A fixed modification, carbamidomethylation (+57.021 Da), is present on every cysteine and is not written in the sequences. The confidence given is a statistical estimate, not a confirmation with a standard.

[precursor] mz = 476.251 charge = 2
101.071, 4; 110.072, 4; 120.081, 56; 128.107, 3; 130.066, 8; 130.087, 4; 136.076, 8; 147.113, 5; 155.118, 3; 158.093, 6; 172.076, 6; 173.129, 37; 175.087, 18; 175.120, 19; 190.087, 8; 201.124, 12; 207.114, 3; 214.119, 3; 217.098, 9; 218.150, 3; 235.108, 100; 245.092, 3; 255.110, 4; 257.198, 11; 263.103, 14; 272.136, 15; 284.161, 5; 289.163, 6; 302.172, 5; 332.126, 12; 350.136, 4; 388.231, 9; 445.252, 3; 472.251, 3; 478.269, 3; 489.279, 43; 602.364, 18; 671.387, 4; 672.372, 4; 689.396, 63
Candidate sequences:
#1 DFSLTVNR (0.99)
Mods: none; Theoretical neutral mass: 950.4821 Da; Share of listed intensity explained: 80%; Cleavages seen: 6 of 7; Order not fixed by the main ion series: D1-F2
Assigned peaks: 120.081 -> imm F; 158.093 -> y1-17; 173.129 -> internal SL-28; 175.120 -> y1; 201.124 -> internal SL; 214.119 -> internal VN; 235.108 -> a2; 245.092 -> b2-18; 263.103 -> b2; 272.136 -> y2-17; 284.161 -> internal SLT-18; 289.163 -> y2; 302.172 -> internal SLT; 332.126 -> b3-18; 350.136 -> b3; 388.231 -> y3; 472.251 -> y4-17; 489.279 -> y4; 602.364 -> y5; 671.387 -> y6-18; 672.372 -> y6-17; 689.396 -> y6

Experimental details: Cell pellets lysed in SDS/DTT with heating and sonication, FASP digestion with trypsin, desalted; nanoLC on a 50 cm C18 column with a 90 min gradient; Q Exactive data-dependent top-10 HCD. The sample: organism: Treponema sp. T19; material: cell pellet. Proteolytic enzyme: trypsin. Instrument = Q Exactive.